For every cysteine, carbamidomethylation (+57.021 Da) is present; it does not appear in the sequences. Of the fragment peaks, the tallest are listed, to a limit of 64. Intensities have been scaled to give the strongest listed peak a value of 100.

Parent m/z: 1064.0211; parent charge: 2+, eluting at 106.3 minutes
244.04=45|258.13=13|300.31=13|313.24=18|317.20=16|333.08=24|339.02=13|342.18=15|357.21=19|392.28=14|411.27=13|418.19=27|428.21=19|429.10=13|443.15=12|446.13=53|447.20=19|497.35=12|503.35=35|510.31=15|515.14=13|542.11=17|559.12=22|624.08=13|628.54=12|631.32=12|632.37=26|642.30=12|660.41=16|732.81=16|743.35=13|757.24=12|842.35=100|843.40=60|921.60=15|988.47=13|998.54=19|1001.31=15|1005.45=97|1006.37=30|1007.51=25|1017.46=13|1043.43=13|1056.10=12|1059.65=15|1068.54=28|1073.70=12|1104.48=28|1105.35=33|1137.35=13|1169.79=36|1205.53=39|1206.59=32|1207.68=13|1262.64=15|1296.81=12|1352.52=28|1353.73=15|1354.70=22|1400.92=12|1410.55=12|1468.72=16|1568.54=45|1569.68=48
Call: SDNEITDFTVYPLEGLWK [0.80]; or SDNEITDFTVYPLELGWK [0.20]
These differ by one swap of neighbours.
Observed mass: 2126.028 Da
Fragment annotation for the first candidate: [(333.08, "y2 +WK"), (446.13, "y3 +L"), (503.35, "y4 +G"), (632.37, "y5 +E"), (842.35, "y7 +PL"), (1005.45, "y8 +Y"), (1104.48, "y9 +V"), (1205.53, "y10 +T"), (1352.52, "y11 +F"), (1568.54, "y13 +TD"), (559.12, "b5"), (428.21, "y3-H2O"), (988.47, "y8-NH3"), (542.11, "b5-NH3"), (757.24, "b7-H2O"), (1105.35, "b10-NH3"), (447.20, "y3 13C"), (843.40, "y7 13C"), (1006.37, "y8 13C"), (1206.59, "y10 13C"), (1569.68, "y13 13C")]

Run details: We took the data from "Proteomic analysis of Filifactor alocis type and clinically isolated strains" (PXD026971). In terms of species, the sample is from Filifactor alocis. The study compares the whole proteomes of a Filifactor alocis reference strain and nine clinical oral isolates by label-free quantification, in triplicate cultures per strain. Strains carrying the RTX toxin gene ftxA are compared with strains lacking it. Recorded for this sample: material: cells; medium: fastidious anaerobe agar; time: 3 days; extract: tryptic digest (PreOmics iST). Digestion protease: trypsin. Peptides were fragmented with HCD and the spectra were recorded on Orbitrap Fusion. Fragment tolerance: 0.5 m/z.